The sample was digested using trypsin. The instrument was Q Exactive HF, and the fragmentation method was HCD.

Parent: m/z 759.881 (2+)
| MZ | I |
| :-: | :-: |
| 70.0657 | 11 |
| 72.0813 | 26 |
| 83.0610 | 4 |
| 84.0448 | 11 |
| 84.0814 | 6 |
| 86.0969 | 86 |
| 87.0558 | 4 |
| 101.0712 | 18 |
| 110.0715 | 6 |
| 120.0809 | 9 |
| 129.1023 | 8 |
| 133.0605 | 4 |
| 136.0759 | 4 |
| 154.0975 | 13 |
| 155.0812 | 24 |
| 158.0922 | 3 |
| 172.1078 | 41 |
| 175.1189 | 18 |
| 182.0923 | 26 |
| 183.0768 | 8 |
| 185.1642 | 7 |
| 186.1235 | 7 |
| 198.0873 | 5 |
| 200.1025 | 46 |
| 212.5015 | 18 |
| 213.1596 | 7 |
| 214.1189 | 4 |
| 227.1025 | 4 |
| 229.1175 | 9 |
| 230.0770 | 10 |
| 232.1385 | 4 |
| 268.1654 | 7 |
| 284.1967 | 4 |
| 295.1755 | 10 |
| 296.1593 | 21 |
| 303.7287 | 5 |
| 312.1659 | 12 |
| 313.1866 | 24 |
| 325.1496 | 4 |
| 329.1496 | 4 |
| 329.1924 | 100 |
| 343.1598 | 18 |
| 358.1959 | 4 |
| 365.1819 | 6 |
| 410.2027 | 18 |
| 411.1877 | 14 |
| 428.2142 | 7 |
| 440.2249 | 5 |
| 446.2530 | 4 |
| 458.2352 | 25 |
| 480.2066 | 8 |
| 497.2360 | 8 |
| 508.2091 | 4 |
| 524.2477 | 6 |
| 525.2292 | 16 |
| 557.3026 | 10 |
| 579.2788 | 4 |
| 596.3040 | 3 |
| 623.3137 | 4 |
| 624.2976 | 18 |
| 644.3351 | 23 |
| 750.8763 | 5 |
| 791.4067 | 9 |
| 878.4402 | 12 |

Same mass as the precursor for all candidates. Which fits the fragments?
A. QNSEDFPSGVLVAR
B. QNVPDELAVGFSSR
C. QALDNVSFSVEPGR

C

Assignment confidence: 99%
Interpreted peaks:
175.1189 → y1 +R
232.1385 → y2 +G
329.1924 → y3 +P
458.2352 → y4 +E
557.3026 → y5 +V
644.3351 → y6 +S
791.4067 → y7 +F
878.4402 → y8 +S
200.1025 → b2 +QA
313.1866 → b3 +L
428.2142 → b4 +D
158.0922 → y1-NH3
312.1659 → y3-NH3
440.2249 → y4-H2O
182.0923 → b2-H2O
183.0768 → b2-NH3
295.1755 → b3-H2O
296.1593 → b3-NH3
410.2027 → b4-H2O
411.1877 → b4-NH3
524.2477 → b5-H2O
525.2292 → b5-NH3
623.3137 → b6-H2O
624.2976 → b6-NH3
101.0712 → a1
172.1078 → a2
750.8763 → prec-H2O 2+
155.0812 → PG internal
186.1235 → NV-CO internal
214.1189 → NV internal
227.1025 → EP internal
229.1175 → LD internal
230.0770 → DN internal
343.1598 → LDN internal
70.0657 → imm P
72.0813 → imm V
84.0448 → imm E-H2O
86.0969 → imm L/I
87.0558 → imm N
120.0809 → imm F